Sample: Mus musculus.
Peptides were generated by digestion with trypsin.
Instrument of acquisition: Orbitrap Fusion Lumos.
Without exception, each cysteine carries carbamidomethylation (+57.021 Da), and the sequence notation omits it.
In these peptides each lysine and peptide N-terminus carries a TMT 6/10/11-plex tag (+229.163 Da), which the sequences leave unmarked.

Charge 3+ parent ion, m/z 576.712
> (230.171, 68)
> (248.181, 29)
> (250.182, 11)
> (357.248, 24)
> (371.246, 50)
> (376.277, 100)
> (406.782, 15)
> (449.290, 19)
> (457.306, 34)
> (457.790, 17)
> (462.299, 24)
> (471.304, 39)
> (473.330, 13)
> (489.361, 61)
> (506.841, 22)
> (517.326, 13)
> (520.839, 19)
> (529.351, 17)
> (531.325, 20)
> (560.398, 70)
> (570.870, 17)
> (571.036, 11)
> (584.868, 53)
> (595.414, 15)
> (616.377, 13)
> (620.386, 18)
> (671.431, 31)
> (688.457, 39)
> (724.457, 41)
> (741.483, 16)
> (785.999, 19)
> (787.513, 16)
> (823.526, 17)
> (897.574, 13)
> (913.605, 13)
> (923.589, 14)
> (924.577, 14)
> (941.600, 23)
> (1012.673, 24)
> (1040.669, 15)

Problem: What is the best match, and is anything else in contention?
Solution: LRLEVTVQALK, probability 0.99

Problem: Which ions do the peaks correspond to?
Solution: 230.171 = tag ion | 250.182 = b2++ | 371.246 = b4++ | 376.277 = y1 | 462.299 = b6-H2O++ | 471.304 = b6++ | 489.361 = y2 | 520.839 = b7++ | 560.398 = y3 | 571.036 = precursor-NH3+++ | 584.868 = b8++ | 595.414 = b3-NH3 | 620.386 = b9++ | 671.431 = y4-NH3 | 688.457 = y4 | 724.457 = b4-NH3 | 741.483 = b4 | 823.526 = b5-NH3 | 913.605 = a6 | 923.589 = b6-H2O | 924.577 = b6-NH3 | 941.600 = b6 | 1012.673 = a7 | 1040.669 = b7